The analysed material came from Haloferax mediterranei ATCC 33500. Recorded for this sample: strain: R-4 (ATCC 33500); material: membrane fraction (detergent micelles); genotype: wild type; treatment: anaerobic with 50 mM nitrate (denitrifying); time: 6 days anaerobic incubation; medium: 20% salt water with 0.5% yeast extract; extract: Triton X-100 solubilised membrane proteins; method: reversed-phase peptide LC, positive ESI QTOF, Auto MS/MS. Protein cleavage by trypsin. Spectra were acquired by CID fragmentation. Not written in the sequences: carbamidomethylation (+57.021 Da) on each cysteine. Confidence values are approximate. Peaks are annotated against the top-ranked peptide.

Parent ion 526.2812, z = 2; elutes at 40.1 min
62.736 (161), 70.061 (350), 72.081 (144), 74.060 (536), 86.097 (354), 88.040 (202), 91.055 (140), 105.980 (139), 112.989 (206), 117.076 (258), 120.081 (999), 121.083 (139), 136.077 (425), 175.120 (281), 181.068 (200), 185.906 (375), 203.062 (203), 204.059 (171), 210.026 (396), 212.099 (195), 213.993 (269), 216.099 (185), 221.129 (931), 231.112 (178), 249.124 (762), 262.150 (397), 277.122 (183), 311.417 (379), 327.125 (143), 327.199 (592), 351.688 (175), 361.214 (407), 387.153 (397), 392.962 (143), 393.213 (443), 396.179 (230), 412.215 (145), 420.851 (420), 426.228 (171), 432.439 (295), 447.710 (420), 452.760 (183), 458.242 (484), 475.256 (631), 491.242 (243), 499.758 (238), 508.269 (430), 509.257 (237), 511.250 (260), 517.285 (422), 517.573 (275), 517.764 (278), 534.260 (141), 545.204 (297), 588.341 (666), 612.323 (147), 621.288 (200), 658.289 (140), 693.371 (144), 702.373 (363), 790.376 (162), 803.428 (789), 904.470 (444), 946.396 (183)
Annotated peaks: 120.08: imm. F; 221.13: a2; 803.43: y7; 249.12: b2; 588.34: y5; 475.26: y4; 327.20: internal-LNV; 74.06: imm. T; 458.24: y4-NH3; 904.47: y8; 393.21: y7-H2O²⁺; 517.29: parent-H2O²⁺; 361.21: y3; 262.15: y2; 702.37: y6; 86.10: imm. L/I; 175.12: y1; 517.76: parent-NH3²⁺; 231.11: b2-H2O; 351.69: y6²⁺; 72.08: imm. V; 121.08: imm. F+i
What it could be:
1) FTTNLNVSR - confident
Molecular formula: C45H74N14O15; Mass error: +1.9 ppm; Explained intensity: 51%; Cleavages seen: 8 of 8; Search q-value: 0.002; From protein: Threonine aldolase (gly1, I3R179); Residues: 316-324; Protein's organism: Haloferax mediterranei